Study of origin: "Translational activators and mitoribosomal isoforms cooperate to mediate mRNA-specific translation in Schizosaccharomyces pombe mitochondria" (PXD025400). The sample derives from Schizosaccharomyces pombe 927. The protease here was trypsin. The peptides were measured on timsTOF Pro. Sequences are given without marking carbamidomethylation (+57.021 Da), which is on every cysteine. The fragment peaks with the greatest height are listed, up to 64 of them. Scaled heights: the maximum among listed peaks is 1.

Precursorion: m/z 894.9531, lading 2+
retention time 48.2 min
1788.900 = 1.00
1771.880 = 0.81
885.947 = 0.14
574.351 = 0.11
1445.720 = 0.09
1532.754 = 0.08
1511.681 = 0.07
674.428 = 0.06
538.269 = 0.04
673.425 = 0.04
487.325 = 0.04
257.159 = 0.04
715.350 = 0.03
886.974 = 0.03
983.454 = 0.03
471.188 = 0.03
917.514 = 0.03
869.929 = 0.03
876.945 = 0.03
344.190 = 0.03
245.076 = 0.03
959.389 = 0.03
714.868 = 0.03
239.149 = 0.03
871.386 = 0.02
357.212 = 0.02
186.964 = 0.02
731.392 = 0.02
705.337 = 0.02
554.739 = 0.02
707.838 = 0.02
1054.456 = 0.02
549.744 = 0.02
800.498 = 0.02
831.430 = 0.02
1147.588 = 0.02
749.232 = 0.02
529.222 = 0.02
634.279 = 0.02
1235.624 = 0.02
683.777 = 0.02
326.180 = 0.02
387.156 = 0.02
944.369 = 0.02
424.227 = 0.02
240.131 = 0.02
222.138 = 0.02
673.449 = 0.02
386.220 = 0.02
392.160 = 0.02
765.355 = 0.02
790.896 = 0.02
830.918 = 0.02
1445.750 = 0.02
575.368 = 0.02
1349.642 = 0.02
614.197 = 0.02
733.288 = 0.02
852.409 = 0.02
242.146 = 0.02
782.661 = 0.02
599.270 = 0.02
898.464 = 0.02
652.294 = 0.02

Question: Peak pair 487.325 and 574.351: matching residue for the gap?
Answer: The peaks are 87.026 apart, matching serine (S) with residue mass 87.032.

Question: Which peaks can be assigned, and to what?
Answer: 1788.900 parent; 885.947 parent-H2O++; 574.351 y5; 1445.720 y13; 1532.754 y14; 1511.681 b14-H2O; 538.269 b5-NH3; 673.425 y6; 487.325 y4; 257.159 b2; 983.454 b9-H2O; 344.190 b3; 239.149 b2-H2O; 357.212 y3-NH3; 549.744 b10-H2O++; 1147.588 y10; 529.222 internal PNSTE; 326.180 b3-H2O; 424.227 b4-NH3; 240.131 b2-NH3; 765.355 b14++; 830.918 y15++; 599.270 b11-H2O++

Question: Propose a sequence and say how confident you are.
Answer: QKSPNSTEEDVSLNLK - 99%

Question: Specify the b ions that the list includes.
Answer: b2, b3 and b14.

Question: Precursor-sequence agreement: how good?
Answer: The calculated value is m/z 894.9523, and the resulting error is +0.9 ppm.

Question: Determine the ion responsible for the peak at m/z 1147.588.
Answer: m/z 1147.588 corresponds to y10, i.e. the last 10 residues (TEEDVSLNLK), charge 1+.

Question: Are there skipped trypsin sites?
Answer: Uncut after K2; total 1.